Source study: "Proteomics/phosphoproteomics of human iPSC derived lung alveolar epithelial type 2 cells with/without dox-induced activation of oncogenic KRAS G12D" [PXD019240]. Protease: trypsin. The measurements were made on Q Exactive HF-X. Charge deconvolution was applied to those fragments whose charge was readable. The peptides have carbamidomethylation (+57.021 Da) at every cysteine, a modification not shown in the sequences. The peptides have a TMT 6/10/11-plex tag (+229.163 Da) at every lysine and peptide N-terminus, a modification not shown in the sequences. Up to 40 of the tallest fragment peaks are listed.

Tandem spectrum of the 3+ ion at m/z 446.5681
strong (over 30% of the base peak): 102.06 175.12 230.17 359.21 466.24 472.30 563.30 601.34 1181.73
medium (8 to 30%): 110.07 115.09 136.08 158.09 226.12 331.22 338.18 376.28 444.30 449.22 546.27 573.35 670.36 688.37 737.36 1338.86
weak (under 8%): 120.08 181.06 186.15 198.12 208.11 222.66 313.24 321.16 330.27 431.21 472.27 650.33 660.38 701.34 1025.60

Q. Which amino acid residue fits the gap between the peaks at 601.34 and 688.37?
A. The observed gap, 87.03, agrees with the residue mass of serine (S), 87.03.

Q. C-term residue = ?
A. Arginine, symbol R.

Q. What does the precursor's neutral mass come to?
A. Applying (m/z − 1.00728) × 3 yields 1336.682 Da.

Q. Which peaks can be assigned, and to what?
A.
175.12: y1
338.18: y2
466.24: y3
563.30: y4
650.33: y5
737.36: y6
359.21: b1
472.30: b2
601.34: b3
688.37: b4
158.09: y1-17
321.16: y2-17
449.22: y3-17
546.27: y4-17
670.36: b4-18
331.22: a1
444.30: a2
573.35: a3
660.38: a4
198.12: PQ-28 internal
226.12: PQ internal
102.06: imm E
136.08: imm Y
230.17: cleaved tag

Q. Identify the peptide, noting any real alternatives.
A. EIESSPQYR
Probability correct: 0.99
Not ruled out: none

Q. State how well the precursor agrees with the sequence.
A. Calculated m/z: 446.5681; error: -0.1 ppm.

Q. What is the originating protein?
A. Ataxin-2-like protein (ATXN2L, Q8WWM7), residues 302 to 310.